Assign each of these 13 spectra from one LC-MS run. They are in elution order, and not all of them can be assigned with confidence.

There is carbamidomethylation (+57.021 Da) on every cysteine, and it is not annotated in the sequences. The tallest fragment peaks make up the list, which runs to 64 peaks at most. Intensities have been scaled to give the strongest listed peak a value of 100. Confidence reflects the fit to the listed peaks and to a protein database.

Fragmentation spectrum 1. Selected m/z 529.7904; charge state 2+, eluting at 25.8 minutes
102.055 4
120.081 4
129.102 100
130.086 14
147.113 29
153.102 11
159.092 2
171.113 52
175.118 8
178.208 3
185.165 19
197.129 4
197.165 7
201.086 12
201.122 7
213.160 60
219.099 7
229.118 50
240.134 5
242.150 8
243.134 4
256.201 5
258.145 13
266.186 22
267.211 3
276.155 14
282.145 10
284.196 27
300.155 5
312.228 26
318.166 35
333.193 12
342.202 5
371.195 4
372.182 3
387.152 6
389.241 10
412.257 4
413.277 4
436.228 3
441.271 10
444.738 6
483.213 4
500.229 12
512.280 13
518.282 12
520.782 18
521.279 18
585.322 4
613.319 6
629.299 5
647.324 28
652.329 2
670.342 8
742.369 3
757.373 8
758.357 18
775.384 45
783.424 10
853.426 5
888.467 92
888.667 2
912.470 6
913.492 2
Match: (ac)-KLQEEIEK
Match confidence: 45%
Runners-up: (ac)-KIQEEIEK - 45%
Mass alone cannot separate the I and L versions.
Peak labels (top candidate): {"129.102": "y1-H2O", "888.467": "y7", "171.113": "b1", "775.384": "y6", "147.113": "y1", "647.324": "y5", "284.196": "b2", "266.186": "b2-H2O", "521.279": "prec-NH3++", "758.357": "y6-NH3", "520.782": "prec-H2O++", "276.155": "y2", "130.086": "y1-NH3", "258.145": "y2-H2O", "518.282": "y4", "389.241": "y3", "783.424": "b6", "670.342": "b5", "242.150": "internal LQ", "757.373": "y6-H2O", "912.470": "b7", "444.738": "y7++", "387.152": "internal QEE", "256.201": "a2", "102.055": "E immonium", "371.195": "internal LQE", "243.134": "internal EI", "412.257": "b3", "436.228": "y7-NH3++", "652.329": "b5-H2O"}

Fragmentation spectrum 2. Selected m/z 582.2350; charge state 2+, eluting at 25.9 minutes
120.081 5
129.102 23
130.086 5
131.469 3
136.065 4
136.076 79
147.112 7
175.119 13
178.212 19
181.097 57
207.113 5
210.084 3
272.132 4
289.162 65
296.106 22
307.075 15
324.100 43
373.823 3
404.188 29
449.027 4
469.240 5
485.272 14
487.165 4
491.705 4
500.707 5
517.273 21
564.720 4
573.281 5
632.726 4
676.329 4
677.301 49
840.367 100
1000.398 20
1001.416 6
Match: YCYCLN(deam)NR
Match confidence: 98%
Peak labels: {"840.367": "y6", "136.076": "Y immonium", "289.162": "y2", "677.301": "y5", "324.100": "b2", "404.188": "y3", "296.106": "a2", "517.273": "y4", "1000.398": "y7", "175.119": "y1", "500.707": "y7++", "487.165": "b3", "272.132": "y2-NH3"}

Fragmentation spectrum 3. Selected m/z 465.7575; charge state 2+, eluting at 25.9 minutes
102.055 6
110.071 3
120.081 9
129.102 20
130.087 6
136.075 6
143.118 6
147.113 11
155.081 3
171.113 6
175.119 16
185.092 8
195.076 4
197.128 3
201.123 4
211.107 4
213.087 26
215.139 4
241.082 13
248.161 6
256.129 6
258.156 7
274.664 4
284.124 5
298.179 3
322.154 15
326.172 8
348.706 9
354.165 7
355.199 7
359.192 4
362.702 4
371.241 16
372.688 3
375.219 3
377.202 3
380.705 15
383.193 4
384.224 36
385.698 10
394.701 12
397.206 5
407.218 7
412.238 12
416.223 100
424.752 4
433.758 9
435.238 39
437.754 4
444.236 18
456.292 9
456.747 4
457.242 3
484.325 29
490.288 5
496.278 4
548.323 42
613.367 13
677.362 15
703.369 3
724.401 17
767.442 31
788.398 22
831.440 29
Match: VAT(-h2o)ELIM(ox)R
Match confidence: 90%
Peak labels: {"416.223": "y7++", "548.323": "y4", "435.238": "y3", "384.224": "y7-CH4SO++", "767.442": "y7-CH4SO", "484.325": "y4-CH4SO", "831.440": "y7", "213.087": "internal T(-h2o)E", "175.119": "y1", "371.241": "y3-CH4SO", "322.154": "y2", "677.362": "y5", "380.705": "y6++", "613.367": "y5-CH4SO", "433.758": "prec-CH4SO++", "348.706": "y6-CH4SO++", "185.092": "internal T(-h2o)E-CO", "326.172": "internal T(-h2o)EL", "258.156": "y2-CH4SO", "407.218": "y7-H2O++", "355.199": "a4", "143.118": "a2", "102.055": "E immonium", "171.113": "b2", "397.206": "internal AT(-h2o)EL", "284.124": "internal AT(-h2o)E", "195.076": "internal T(-h2o)E-H2O", "274.664": "y4++", "496.278": "b5", "383.193": "b4", "456.747": "prec-H2O++", "457.242": "prec-NH3++", "155.081": "internal AT(-h2o)"}

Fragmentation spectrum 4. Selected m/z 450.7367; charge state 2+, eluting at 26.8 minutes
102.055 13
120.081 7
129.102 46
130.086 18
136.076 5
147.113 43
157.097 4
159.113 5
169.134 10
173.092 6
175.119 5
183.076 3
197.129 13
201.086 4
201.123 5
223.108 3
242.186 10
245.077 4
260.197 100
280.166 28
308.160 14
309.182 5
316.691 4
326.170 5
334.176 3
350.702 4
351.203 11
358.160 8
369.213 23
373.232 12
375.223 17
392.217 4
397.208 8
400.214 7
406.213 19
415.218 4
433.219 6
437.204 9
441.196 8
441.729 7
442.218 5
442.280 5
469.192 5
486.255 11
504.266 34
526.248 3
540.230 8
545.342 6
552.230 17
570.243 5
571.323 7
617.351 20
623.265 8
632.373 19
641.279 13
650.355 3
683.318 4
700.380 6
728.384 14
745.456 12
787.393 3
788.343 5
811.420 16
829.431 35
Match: AET(-h2o)LEDLK
Match confidence: 85%
Runners-up: AE(-h2o)TLEDLK - 5%
Same sequence; the site is what is uncertain.
Peak labels (top candidate): {"260.197": "y2", "129.102": "y1-H2O", "147.113": "y1", "829.431": "y7", "504.266": "y4", "369.213": "a4", "617.351": "y5", "406.213": "y7-H2O++", "130.086": "y1-NH3", "375.223": "y3", "811.420": "y7-H2O", "308.160": "internal ET(-h2o)L-H2O", "197.129": "internal T(-h2o)L", "641.279": "b6", "102.055": "E immonium", "486.255": "y4-H2O", "169.134": "internal T(-h2o)L-CO", "242.186": "y2-H2O", "397.208": "b4", "358.160": "internal LED", "441.196": "internal T(-h2o)LED", "623.265": "b6-H2O", "441.729": "prec-H2O++", "700.380": "y6", "173.092": "a2", "326.170": "internal ET(-h2o)L", "309.182": "y5++", "415.218": "y7++", "245.077": "internal ED", "201.086": "b2", "183.076": "b2-H2O", "526.248": "b5"}

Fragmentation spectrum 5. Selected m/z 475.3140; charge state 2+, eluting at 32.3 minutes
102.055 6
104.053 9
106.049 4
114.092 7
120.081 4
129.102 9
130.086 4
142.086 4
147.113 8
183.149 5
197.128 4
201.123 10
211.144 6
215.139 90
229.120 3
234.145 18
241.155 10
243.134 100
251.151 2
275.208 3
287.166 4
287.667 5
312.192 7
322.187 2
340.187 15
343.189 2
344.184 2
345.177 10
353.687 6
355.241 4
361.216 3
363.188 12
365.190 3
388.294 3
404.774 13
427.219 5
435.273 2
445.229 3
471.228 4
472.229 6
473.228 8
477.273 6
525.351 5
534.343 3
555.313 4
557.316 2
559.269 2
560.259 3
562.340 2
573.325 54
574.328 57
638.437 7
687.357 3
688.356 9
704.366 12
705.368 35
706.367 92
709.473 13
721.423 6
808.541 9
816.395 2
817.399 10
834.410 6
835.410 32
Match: (ac)-VVALHLKK
Match confidence: 40%
Peak labels: {"404.774": "y7++", "709.473": "y6", "241.155": "b2", "808.541": "y7", "129.102": "y1-H2O", "147.113": "y1", "114.092": "a1", "638.437": "y5", "312.192": "b3", "525.351": "y4", "355.241": "y6++", "130.086": "y1-NH3", "142.086": "b1", "388.294": "y3", "534.343": "a5", "275.208": "y2", "562.340": "b5"}

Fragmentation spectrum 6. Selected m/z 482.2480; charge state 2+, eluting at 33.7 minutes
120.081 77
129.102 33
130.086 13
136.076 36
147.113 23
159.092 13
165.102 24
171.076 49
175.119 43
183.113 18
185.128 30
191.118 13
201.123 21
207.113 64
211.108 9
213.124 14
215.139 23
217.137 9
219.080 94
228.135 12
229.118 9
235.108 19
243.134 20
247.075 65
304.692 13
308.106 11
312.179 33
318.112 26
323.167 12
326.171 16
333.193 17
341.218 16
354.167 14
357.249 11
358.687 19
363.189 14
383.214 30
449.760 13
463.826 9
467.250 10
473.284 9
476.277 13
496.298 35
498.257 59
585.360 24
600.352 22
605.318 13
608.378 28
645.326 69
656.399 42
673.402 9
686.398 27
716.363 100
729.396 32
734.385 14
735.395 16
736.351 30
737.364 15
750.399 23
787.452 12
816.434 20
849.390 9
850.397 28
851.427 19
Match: LNMELSEK
Match confidence: 90%
Peak labels: {"129.102": "y1-H2O", "736.351": "y6", "850.397": "y7", "147.113": "y1", "363.189": "y3", "605.318": "y5", "476.277": "y4", "130.086": "y1-NH3", "228.135": "b2", "211.108": "b2-NH3"}

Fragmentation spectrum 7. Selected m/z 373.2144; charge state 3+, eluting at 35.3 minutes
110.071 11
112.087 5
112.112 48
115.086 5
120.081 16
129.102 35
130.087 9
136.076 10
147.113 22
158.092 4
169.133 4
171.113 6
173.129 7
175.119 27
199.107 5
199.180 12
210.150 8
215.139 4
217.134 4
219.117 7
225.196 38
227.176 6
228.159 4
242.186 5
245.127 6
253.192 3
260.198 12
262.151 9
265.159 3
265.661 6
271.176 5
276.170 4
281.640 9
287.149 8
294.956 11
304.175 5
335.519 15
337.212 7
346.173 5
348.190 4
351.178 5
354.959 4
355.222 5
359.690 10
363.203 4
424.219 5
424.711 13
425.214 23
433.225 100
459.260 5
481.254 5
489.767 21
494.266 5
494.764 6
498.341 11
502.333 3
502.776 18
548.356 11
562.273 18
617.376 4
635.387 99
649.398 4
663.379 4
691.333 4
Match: (+26)-LLFRHYSR
Match confidence: 85%
Peak labels: {"433.225": "y6++", "112.112": "a1", "225.196": "a2", "175.119": "y1", "425.214": "y3", "489.767": "y7++", "562.273": "y4", "120.081": "F immonium", "424.711": "y6-NH3++", "110.071": "H immonium", "359.690": "y5++", "136.076": "Y immonium", "262.151": "y2", "281.640": "y4++", "245.127": "y2-NH3", "112.087": "R-NH3 immonium", "424.219": "y6-H2O++", "304.175": "internal FR", "351.178": "y5-NH3++", "481.254": "y7-NH3++", "158.092": "y1-NH3", "253.192": "b2"}

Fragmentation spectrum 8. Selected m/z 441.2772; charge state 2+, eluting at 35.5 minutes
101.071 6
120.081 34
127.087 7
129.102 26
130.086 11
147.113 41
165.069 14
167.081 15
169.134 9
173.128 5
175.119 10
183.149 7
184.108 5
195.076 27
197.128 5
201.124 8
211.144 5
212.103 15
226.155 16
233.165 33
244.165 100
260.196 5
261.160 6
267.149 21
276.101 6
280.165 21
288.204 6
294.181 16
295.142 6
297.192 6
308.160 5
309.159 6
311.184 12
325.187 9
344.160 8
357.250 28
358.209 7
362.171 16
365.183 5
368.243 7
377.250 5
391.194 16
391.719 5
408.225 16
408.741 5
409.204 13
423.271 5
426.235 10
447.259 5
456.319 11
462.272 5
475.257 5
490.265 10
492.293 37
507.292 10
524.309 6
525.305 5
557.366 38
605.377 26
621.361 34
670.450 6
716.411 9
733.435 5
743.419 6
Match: (+26)-QGLTVLPK
Match confidence: 80%
Peak labels: {"244.165": "y2", "147.113": "y1", "557.366": "y5", "621.361": "b6-NH3", "357.250": "y3", "195.076": "b2-NH3", "129.102": "y1-H2O", "408.225": "b4-H2O", "226.155": "y2-H2O", "212.103": "b2", "409.204": "b4-NH3", "130.086": "y1-NH3", "456.319": "y4", "507.292": "b5-H2O", "426.235": "b4", "325.187": "b3", "201.124": "internal TV", "183.149": "internal LP-CO", "127.087": "a1", "297.192": "a3", "101.071": "Q immonium", "670.450": "y6", "525.305": "b5", "308.160": "b3-NH3", "173.128": "internal TV-CO", "211.144": "internal LP", "184.108": "a2"}

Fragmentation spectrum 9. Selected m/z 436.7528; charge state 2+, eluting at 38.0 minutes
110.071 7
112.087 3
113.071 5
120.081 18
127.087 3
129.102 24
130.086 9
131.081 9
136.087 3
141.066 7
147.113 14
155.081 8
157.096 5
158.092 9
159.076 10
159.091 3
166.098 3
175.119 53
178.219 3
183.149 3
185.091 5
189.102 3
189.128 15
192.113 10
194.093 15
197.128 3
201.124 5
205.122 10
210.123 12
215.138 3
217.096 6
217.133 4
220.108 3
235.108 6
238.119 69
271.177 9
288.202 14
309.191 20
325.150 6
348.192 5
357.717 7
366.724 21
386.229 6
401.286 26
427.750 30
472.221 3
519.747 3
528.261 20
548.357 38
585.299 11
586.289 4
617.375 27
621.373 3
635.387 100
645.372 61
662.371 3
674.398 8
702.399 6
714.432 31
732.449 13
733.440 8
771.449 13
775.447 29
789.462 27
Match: TGPS(-h2o)FLLR
Match confidence: 45%
Runners-up: T(-h2o)GPSFLLR - 35%
Same sequence; the site is what is uncertain.
Peak labels (top candidate): {"238.119": "b3-H2O", "175.119": "y1", "548.357": "y4", "714.432": "y6", "427.750": "prec-H2O++", "617.375": "y5", "401.286": "y3", "309.191": "y5++", "120.081": "F immonium", "288.202": "y2", "771.449": "y7", "585.299": "b6", "159.076": "b2", "271.177": "y2-NH3", "131.081": "a2", "158.092": "y1-NH3", "155.081": "internal GP", "141.066": "b2-H2O", "357.717": "y6++", "325.150": "b4", "386.229": "y7++", "217.096": "internal S(-h2o)F", "112.087": "R-NH3 immonium", "189.102": "internal S(-h2o)F-CO", "472.221": "b5", "127.087": "internal GP-CO"}

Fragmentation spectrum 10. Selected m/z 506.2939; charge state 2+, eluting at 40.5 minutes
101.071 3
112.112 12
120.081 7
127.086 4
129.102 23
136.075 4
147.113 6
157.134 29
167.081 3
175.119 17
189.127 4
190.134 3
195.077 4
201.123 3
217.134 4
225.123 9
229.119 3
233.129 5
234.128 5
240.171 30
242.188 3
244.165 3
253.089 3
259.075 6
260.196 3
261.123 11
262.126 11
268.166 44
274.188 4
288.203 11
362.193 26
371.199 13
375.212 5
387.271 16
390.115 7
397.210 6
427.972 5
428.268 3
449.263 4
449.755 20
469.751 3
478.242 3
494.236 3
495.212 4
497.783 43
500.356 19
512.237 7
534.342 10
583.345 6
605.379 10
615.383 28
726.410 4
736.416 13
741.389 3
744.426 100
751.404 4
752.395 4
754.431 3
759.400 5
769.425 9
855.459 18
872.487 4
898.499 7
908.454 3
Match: (+26)-LQEDLVLR
Match confidence: 85%
Peak labels: {"744.426": "y6", "268.166": "b2", "497.783": "prec-NH3++", "240.171": "a2", "615.383": "y5", "500.356": "y4", "855.459": "y7-NH3", "175.119": "y1", "387.271": "y3", "112.112": "a1", "288.203": "y2", "512.237": "b4", "397.210": "b3", "495.212": "b4-NH3", "872.487": "y7", "726.410": "y6-H2O", "229.119": "internal DL", "101.071": "Q immonium", "201.123": "internal DL-CO"}

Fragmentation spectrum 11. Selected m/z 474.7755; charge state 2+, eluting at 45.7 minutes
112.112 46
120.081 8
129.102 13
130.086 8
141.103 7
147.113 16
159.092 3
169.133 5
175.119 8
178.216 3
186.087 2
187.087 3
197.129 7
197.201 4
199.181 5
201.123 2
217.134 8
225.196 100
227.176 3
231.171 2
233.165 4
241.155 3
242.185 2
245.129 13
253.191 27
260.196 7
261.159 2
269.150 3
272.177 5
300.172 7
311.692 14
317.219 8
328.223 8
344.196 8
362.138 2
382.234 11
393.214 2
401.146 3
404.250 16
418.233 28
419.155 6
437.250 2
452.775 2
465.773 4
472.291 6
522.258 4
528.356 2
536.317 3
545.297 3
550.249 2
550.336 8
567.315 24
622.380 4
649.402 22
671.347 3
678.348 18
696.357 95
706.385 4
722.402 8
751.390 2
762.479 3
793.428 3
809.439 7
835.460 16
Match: (+26)-LLEYSGLK
Match confidence: 75%
Peak labels: {"225.196": "a2", "696.357": "y6", "112.112": "a1", "253.191": "b2", "567.315": "y5", "678.348": "y6-H2O", "147.113": "y1", "404.250": "y4", "129.102": "y1-H2O", "382.234": "b3", "130.086": "y1-NH3", "317.219": "y3", "260.196": "y2", "809.439": "y7", "465.773": "prec-H2O++", "545.297": "b4", "671.347": "b6-H2O", "242.185": "y2-H2O"}

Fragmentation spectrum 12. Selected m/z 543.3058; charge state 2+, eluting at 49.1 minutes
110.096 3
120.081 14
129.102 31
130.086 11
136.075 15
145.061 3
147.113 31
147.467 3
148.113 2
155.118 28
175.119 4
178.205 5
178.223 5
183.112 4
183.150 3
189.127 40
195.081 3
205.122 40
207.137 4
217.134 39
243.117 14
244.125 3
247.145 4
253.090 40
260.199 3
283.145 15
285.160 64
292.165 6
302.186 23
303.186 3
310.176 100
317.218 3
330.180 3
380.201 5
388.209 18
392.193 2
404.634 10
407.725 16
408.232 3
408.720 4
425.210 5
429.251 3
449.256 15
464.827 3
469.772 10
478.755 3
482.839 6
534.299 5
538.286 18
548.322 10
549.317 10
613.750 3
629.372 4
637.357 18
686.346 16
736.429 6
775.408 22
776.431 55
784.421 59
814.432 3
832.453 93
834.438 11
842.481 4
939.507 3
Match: (+26)-FKFVLDYK
Match confidence: 80%
Peak labels: {"310.176": "y2", "285.160": "b2-NH3", "784.421": "y6", "776.431": "b6", "129.102": "y1-H2O", "147.113": "y1", "302.186": "b2", "538.286": "y4", "637.357": "y5", "136.075": "Y immonium", "449.256": "b3", "120.081": "F immonium", "130.086": "y1-NH3", "548.322": "b4", "292.165": "y2-H2O", "425.210": "y3", "534.299": "prec-H2O++", "247.145": "internal FV", "939.507": "b7"}

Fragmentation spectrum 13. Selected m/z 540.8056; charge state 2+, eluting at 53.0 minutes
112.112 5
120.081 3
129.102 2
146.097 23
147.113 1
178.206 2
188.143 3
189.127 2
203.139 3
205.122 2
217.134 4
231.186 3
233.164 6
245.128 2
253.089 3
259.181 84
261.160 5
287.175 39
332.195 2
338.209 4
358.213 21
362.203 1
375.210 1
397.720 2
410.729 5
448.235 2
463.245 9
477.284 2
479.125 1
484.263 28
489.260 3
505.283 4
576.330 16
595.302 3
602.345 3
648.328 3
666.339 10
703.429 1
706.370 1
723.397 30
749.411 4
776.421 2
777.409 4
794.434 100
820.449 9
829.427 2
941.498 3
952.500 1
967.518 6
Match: unknown

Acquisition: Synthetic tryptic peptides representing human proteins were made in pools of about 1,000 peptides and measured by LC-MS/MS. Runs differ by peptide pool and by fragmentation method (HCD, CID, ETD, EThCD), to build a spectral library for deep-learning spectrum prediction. Recorded for this sample: run type: standard; material: synthetic tryptic peptide pool. Acquisition details: instrument Orbitrap Fusion ETD, fragmentation HCD. Material: synthetic peptides.